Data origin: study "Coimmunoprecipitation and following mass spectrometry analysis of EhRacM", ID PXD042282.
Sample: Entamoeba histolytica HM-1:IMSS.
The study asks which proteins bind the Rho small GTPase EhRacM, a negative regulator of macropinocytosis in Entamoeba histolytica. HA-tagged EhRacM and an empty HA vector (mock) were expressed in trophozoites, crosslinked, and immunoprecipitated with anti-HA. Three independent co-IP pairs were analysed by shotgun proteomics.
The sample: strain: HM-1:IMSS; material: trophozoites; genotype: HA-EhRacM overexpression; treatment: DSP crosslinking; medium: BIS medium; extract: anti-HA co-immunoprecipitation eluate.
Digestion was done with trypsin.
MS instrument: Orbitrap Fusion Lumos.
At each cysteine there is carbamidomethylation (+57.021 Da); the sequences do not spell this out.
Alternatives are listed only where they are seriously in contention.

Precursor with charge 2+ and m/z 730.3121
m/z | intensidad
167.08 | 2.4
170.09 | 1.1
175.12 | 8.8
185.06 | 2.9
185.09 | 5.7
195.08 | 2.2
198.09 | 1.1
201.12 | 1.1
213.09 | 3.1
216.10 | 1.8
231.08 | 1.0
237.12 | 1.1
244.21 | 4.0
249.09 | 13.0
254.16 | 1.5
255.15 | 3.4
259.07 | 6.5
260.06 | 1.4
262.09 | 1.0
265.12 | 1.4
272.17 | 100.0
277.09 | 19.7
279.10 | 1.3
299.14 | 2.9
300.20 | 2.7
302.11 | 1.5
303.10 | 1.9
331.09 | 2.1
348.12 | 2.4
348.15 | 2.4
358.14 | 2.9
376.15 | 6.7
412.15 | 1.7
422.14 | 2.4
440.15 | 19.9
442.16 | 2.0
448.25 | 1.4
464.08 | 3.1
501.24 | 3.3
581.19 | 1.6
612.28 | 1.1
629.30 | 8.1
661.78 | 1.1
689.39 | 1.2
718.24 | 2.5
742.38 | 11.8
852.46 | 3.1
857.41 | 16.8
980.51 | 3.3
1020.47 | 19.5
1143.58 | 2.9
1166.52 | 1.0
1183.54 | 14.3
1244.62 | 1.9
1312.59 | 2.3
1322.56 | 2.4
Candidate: M[Oxidation]EYYDLQNDPR
Chance of being right: 99%
Lower-ranked matches: -
Modifications: oxidation on M1; Chemical formula: C62H90N16O23S; Precursor mass error: +0.8 ppm; Intensity explained: 81%; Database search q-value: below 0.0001; Protein match: Gelsolin repeat protein, putative (EHI_009570, C4LZ32); Protein positions: 1099-1109; Protein's organism: Entamoeba histolytica; Measured neutral mass: 1458.610 Da
Labelled peaks:
- y2, 272.17
- b3, 440.15
- b2, 277.09
- y8, 1020.47
- y7, 857.41
- y9, 1183.54
- a2, 249.09
- y6, 742.38
- y1, 175.12
- y5, 629.30
- b3-CH4SO, 376.15
- b2-H2O, 259.07
- y2-NH3, 255.15
- y4, 501.24
- b2-CH4SO, 213.09
- int. QND, 358.14
- b5, 718.24
- b3-H2O, 422.14
- y10, 1312.59
- int. YYD, 442.16
- a3, 412.15
- y2-H2O, 254.16
- int. YD, 279.10
- y5-NH3, 612.28
- y9-NH3, 1166.52